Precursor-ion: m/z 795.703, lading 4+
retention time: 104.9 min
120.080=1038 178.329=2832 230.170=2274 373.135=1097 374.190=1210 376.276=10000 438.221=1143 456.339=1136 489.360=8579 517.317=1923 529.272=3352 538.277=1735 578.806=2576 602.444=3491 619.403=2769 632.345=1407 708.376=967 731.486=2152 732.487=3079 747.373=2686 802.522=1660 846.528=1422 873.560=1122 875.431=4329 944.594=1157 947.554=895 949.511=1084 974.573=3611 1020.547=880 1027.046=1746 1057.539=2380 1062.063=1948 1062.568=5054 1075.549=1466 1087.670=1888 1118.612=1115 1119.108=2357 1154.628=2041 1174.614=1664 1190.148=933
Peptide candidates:
1. (+229.16)-SK(+72.02)DDQVTVIGAGVTLHEALAAAELLK(+229.16) | 75%
2. something else | 25%
Marked peaks: 230.170 cleaved tag | 374.190 b4^2+ | 376.276 y1 | 438.221 b5^2+ | 489.360 y2 | 517.317 b2 | 529.272 b7-H2O^2+ | 538.277 b7^2+ | 578.806 b8-H2O^2+ | 602.444 y3 | 632.345 b3 | 708.376 b11^2+ | 731.486 y4 | 747.373 b4 | 802.522 y5 | 873.560 y6 | 875.431 b5 | 944.594 y7 | 1057.539 b7-H2O | 1062.063 b18^2+ | 1075.549 b7 | 1118.612 b19^2+ | 1119.108 b19^2+ M+1 | 1174.614 b8

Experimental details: The analysed material came from Homo sapiens. Sample details: material: cultured cells. Proteolytic enzyme: trypsin. Instrument and fragmentation method: Orbitrap Fusion Lumos, HCD.